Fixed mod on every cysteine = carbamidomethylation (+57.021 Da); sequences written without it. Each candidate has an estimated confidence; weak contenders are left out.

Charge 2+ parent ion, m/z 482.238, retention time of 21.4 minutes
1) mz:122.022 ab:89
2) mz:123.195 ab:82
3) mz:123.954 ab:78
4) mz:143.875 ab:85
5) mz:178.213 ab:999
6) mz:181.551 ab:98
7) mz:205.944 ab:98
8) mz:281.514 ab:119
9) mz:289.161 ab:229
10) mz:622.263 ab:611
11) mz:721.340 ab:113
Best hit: K(+114.04)VSMDNR
ID confidence: 99%
Runners-up: nothing close
Formula: C37H66N14O14S; Theoretical neutral mass: 962.4604 Da; Intensity explained: 37%; Protein's organism: Homo sapiens; Residues whose order the peaks leave open: S3-D5, N6-R7
What each peak is: 289.161 y2, 622.263 y5, 721.340 y6

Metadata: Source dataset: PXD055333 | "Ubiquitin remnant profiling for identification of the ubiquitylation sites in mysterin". Sample species: Homo sapiens. Sample conditions: strain: HEK293T; material: cells; genotype: mysterin ATPase mutant (K2426A/K2775A) overexpression; extract: K-ε-GG ubiquitin remnant peptide enrichment. The peptides come from proteins digested with trypsin. Mass spectrometer Orbitrap Fusion Lumos, fragmentation HCD.